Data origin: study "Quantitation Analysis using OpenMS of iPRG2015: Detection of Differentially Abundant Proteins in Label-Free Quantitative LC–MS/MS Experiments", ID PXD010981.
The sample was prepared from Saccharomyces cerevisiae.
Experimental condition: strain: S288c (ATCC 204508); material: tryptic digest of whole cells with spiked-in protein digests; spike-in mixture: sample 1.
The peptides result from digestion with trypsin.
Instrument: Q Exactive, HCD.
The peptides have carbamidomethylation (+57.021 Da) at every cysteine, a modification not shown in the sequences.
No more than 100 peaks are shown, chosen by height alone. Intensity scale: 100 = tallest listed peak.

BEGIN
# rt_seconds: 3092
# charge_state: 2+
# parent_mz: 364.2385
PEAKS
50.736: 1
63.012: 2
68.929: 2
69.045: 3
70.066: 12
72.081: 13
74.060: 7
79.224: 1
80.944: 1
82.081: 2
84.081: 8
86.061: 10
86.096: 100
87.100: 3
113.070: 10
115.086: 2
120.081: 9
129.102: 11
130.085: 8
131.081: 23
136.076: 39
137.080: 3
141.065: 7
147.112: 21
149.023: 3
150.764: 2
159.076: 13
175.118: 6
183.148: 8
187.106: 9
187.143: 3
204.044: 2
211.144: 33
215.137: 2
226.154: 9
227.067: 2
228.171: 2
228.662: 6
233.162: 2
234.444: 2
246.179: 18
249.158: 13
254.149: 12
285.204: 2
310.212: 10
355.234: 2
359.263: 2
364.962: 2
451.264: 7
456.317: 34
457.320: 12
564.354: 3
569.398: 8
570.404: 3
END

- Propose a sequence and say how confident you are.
  GTLPLVK (high, 98%)

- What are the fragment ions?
  70.066 is immonium P, 72.081 is immonium V, 74.060 is immonium T, 84.081 is immonium K-NH3, 86.096 is immonium L/I, 87.100 is immonium L/I isotope, 129.102 is y1-H2O+, 130.085 is y1-NH3+, 131.081 is a2+, 141.065 is b2-H2O+, 147.112 is y1+, 159.076 is b2+, 183.148 is internal LP-CO, 187.143 is internal TL-CO, 211.144 is internal LP, 215.137 is internal TL, 228.171 is y2-H2O+, 228.662 is y4++, 246.179 is y2+, 254.149 is b3-H2O+, 285.204 is y5++, 310.212 is internal PLV, 355.234 is parent-H2O++, 359.263 is y3+, 456.317 is y4+, 457.320 is y4+ isotope, 569.398 is y5+, 570.404 is y5+ isotope

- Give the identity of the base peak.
  m/z 86.096: immonium L/I, the immonium ion of leucine or isoleucine.

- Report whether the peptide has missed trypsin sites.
  No, none.